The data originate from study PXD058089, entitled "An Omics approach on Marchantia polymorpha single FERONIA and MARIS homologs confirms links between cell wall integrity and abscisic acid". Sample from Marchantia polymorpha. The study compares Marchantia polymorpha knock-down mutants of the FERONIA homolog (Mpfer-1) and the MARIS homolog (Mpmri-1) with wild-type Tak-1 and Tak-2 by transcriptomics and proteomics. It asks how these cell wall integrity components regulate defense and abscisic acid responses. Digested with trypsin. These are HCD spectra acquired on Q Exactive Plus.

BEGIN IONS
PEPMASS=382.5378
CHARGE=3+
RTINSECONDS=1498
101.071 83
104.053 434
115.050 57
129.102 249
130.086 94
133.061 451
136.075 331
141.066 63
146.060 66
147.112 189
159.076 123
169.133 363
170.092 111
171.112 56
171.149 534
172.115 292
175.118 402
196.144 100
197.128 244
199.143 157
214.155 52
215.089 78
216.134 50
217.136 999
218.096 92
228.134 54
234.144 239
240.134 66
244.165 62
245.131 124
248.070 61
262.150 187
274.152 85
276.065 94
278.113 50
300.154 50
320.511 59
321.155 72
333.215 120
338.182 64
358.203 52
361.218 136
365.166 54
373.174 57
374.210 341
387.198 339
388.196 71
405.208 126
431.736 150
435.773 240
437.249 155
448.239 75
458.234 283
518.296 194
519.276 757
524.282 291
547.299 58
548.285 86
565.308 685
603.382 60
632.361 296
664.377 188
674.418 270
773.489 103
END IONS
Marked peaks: 674.418 = y6+, 129.102 = y1-H2O+, 435.773 = y8++, 147.112 = y1+, 773.489 = y7+, 130.086 = y1-NH3+, 276.065 = b2+, 101.071 = imm Q, 248.070 = a2+, 603.382 = y5+
Peptide call: DC(+57.02)PVASIQKK
Estimated probability: 90%
Modified residues: carbamidomethylation on C2 | Theoretical neutral mass: 1144.5910 Da | Precursor error: +0.5 ppm | Explained intensity: 12% | Bonds covered: 5 of 9 | Measured neutral mass: 1144.592 Da | Residues the ladder does not order: D1-C2, S6-K9